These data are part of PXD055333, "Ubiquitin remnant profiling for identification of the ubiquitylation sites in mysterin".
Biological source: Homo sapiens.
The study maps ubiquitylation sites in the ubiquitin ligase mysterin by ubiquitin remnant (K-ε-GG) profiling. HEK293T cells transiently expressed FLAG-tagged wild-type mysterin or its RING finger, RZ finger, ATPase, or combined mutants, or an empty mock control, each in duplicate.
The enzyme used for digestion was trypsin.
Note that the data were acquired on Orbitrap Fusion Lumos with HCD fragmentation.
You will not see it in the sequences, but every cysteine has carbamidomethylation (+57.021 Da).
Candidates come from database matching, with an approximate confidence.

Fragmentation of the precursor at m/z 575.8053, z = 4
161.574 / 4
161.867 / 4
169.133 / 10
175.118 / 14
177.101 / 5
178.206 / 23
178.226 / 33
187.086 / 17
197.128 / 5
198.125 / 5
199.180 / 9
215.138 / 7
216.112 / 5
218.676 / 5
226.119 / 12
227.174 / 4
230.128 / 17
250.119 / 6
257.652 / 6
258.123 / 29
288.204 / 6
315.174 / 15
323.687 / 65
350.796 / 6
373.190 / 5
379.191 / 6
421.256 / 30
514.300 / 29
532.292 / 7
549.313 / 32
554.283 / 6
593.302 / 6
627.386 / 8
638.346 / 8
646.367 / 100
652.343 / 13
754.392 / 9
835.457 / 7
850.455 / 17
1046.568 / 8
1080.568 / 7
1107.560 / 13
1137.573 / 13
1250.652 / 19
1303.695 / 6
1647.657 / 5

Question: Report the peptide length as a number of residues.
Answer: 18 residues in total.

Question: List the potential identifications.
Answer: AWLK(+114.04)EHVEPVFGFPQFVR
Chance of being right: 0.99
Also possible: n/a

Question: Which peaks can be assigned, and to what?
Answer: 169.133 int. PV-28 | 175.118 y1 | 197.128 int. PV | 198.125 int. PQ-28 | 226.119 int. PQ | 230.128 a2 | 258.123 b2 | 315.174 y5-17^2 | 323.687 y5^2 | 373.190 int. FPQ | 421.256 y3 | 532.292 y4-17 | 549.313 y4 | 554.283 b8^2 | 646.367 y5 | 652.343 b10^2 | 754.392 b12^2 | 850.455 y7 | 1107.560 b8 | 1303.695 b10

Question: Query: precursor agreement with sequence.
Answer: The expected m/z is 575.8048, making the error +0.8 ppm.